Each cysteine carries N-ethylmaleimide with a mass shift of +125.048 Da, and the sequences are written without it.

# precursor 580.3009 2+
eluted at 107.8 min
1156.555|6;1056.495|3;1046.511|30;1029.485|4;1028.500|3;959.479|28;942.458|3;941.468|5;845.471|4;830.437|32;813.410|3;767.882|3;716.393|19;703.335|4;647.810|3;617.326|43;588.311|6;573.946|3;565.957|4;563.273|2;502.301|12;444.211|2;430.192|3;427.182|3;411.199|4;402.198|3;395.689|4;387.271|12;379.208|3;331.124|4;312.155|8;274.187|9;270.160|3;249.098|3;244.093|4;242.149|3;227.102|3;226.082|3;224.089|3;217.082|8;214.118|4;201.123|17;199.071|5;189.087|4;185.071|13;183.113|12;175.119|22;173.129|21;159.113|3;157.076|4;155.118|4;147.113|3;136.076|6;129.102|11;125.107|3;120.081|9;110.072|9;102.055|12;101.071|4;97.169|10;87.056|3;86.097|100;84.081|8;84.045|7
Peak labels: y_1 = 175.12; y_2 = 274.19; y_3 = 387.27; y_4 = 502.30; y_5 = 617.33; y_6 = 716.39; y_7 = 830.44; y_8 = 959.48; y_9 = 1046.51; b_2 = 201.12; b_4 = 444.21; y_7-NH3 = 813.41; y_8-H2O = 941.47; y_8-NH3 = 942.46; y_9-H2O = 1028.50; y_9-NH3 = 1029.49; b_2-H2O = 183.11; b_3-H2O = 312.16; b_4-NH3 = 427.18; a_2 = 173.13; internal SE-CO = 189.09; internal SE-H2O = 199.07; internal NV = 214.12; internal SE = 217.08; internal EN-H2O = 226.08; internal EN = 244.09; internal SEN = 331.12; internal SENV = 430.19; imm(E-H2O) = 84.05; imm(L/I) = 86.10; imm(N) = 87.06; imm(E) = 102.06
Shortlist:
1) LSENVDDLVR (0.99)
Elemental formula: C48H82N14O19
Cleavages seen: 9 of 9
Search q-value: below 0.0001
Protein match: Muscle-specific protein 300 kDa (Msp300, M9MRD1)
Residues: 8272-8281
Observed mass: 1158.587 Da
Order not shown by the fragments: none

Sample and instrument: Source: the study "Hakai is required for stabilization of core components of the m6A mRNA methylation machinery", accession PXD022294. The sample was sourced from Drosophila melanogaster. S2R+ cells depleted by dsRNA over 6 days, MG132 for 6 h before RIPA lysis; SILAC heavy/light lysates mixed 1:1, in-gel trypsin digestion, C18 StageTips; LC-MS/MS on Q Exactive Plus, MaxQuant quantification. The sample: strain: S2R+; material: cells; genotype: control knockdown (lacZ dsRNA). Enzyme: trypsin. Acquisition details: instrument Q Exactive Plus, fragmentation HCD.